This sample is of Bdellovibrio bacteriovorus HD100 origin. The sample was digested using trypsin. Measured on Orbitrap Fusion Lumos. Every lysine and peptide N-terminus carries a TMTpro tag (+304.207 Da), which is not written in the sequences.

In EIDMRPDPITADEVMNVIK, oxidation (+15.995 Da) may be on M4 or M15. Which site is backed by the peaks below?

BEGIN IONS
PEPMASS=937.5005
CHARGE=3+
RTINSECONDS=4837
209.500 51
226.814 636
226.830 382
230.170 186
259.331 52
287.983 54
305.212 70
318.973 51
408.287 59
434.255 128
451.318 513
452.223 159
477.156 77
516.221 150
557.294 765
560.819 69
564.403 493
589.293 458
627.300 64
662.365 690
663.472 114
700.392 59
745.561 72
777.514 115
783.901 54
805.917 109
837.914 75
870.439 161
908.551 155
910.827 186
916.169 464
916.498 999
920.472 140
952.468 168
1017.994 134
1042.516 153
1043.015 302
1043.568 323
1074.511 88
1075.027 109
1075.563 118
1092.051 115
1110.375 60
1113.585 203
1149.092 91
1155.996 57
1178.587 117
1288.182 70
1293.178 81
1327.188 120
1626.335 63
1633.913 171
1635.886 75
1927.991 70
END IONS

Modification site M4, peptide EIDM(ox)RPDPITADEVMNVIK. Fits M4, not M15: b7++ at 589.293, y5+ at 908.551 and y12+ at 1633.913.

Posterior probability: 0.98
Marked peaks:
305.212 → tag ion
434.255 → b1+
451.318 → y1+
516.221 → internal DM(ox)RP
564.403 → y2+
589.293 → b7++
662.365 → b3+
663.472 → y3+
777.514 → y4+
837.914 → b12++
908.551 → y5+
916.169 → prec-CH4SO+++
916.498 → prec-CH4SO+++ M+1
1074.511 → b16++
1113.585 → b7-CH4SO+
1633.913 → y12+